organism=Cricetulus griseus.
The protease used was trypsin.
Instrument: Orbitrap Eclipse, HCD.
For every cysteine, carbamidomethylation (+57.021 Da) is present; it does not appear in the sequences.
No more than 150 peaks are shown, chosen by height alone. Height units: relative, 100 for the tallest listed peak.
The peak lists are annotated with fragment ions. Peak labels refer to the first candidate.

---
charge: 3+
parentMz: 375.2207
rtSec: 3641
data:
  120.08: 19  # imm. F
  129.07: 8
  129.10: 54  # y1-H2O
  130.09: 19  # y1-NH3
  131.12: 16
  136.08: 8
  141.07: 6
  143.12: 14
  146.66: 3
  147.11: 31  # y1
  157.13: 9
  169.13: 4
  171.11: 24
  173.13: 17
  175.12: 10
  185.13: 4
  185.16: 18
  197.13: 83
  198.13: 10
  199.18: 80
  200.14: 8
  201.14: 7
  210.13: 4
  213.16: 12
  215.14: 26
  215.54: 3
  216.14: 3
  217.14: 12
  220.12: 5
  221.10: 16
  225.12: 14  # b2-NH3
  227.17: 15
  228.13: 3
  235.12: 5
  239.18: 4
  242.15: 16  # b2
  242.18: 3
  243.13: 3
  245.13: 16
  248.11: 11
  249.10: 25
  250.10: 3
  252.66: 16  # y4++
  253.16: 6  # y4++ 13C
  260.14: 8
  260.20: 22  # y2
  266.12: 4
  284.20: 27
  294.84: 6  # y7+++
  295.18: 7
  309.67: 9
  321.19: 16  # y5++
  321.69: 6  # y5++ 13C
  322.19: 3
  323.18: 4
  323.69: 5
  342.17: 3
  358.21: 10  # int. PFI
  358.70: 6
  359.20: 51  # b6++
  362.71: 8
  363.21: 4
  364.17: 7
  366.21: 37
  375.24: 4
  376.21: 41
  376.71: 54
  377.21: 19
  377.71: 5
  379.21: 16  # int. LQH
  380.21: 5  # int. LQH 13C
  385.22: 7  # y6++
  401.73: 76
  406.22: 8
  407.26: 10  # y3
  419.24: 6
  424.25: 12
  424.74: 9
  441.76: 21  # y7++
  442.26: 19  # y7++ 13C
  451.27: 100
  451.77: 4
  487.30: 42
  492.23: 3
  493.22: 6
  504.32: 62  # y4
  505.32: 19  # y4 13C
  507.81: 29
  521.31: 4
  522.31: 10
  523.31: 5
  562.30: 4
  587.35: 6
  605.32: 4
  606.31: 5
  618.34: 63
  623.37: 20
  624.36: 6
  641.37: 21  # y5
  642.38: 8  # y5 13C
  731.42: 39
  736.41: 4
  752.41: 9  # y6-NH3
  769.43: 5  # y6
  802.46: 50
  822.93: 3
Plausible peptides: {"QLLQHPFIK": "90%"}
Elemental formula: C54H86N14O12
Cleavages seen: 7 of 8
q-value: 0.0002
Measured neutral mass: 1122.640 Da
Order not fixed by the main ion series: Q1-L2